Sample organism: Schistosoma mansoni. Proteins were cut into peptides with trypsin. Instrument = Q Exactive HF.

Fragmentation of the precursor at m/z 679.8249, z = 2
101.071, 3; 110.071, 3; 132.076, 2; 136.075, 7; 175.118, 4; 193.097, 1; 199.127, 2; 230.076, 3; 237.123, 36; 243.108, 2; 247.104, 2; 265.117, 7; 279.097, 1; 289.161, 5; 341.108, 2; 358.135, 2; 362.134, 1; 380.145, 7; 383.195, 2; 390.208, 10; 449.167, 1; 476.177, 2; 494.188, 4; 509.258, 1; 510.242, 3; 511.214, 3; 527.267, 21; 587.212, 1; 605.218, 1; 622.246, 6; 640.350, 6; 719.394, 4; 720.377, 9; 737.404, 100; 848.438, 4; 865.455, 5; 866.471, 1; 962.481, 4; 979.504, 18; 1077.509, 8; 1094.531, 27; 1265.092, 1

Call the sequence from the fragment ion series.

The neutral mass is 1357.635 Da for the 2+ precursor at m/z 679.8249.

Start at 19.018 (water plus a proton) and follow the y series from the C-terminus:
y1 175.118: +156.100 = R
y2 289.161: +114.043 = N
y3 390.208: +101.047 = T
y4 527.267: +137.059 = H
y5 640.350: +113.083 = L/I
y6 737.404: +97.054 = P
y7 865.455: +128.051 = Q
y8 979.504: +114.049 = N
y9 1094.531: +115.027 = D
MH+ - last y ion: 264.11 = maybe T + Y; order not shown

Here is the b series, read from the N-terminus and starting from a proton (1.007):
b2 265.117: +264.110 = maybe T + Y; order not shown
b3 380.145: +115.028 = D
b4 494.188: +114.043 = N
b5 622.246: +128.058 = Q

The steps fix <gap 264.110>DNQPLHTNR, where a mass stands for residues that they leave open. Any L could be I.

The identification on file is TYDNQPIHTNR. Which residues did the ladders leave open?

264.110 Da is TY, whose residues add up to 264.111.
The peptide's calculated mass is 1357.637 Da.

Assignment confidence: very strong, 99%
Matched peaks:
175.118 y1 +R
289.161 y2 +N
390.208 y3 +T
527.267 y4 +H
640.350 y5 +I
737.404 y6 +P
865.455 y7 +Q
979.504 y8 +N
1094.531 y9 +D
265.117 b2 +TY
380.145 b3 +D
494.188 b4 +N
622.246 b5 +Q
509.258 y4-H2O
510.242 y4-NH3
719.394 y6-H2O
720.377 y6-NH3
848.438 y7-NH3
962.481 y8-NH3
1077.509 y9-NH3
247.104 b2-H2O
362.134 b3-H2O
476.177 b4-H2O
605.218 b5-NH3
237.123 a2
230.076 internal-DN
243.108 internal-NQ
279.097 internal-YD
358.135 internal-DNQ
101.071 imm. Q
110.071 imm. H
136.075 imm. Y